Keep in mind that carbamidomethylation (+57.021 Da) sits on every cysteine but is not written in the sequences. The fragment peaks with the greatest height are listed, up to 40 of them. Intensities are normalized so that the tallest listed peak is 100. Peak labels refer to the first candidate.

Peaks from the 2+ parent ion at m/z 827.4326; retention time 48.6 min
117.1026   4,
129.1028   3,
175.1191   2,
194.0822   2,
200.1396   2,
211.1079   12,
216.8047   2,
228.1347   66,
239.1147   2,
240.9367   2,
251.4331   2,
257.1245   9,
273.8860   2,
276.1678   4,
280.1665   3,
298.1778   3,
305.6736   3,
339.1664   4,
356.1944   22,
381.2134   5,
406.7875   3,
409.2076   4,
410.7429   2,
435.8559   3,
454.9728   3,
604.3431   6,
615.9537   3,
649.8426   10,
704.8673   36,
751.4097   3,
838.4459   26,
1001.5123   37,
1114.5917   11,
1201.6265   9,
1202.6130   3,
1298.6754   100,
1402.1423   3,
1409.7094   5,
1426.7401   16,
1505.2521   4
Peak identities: y1 +R (175.1191), y2 +T (276.1678), y5 +SQI (604.3431), y6 +F (751.4097), y7 +S (838.4459), y8 +Y (1001.5123), y9 +I (1114.5917), y10 +S (1201.6265), y11 +P (1298.6754), y11 2+ (649.8426), y12 +Q (1426.7401), b2 +VQ (228.1347), b3 +Q (356.1944), y12-NH3 (1409.7094), y12-H2O 2+ (704.8673), b2-NH3 (211.1079), b3-NH3 (339.1664), a2 (200.1396), internal-QQ (257.1245), internal-PSI-H2O (280.1665), internal-PSI (298.1778)
Top candidate: VQQPSIYSFSQITR
Chance of being right: 0.99
Next best: nothing close
Modified residues: none
Formula: C74H116N20O23
Theoretical neutral mass: 1652.8522 Da
Mass error: -1.0 ppm
Intensity explained: 87%
From protein: Dual specificity protein phosphatase 21 (DUSP21, Q9H596)
Protein's organism: Homo sapiens
Precursor neutral mass: 1652.851 Da

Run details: Organism(s): Homo sapiens. Fragmentation was carried out by HCD.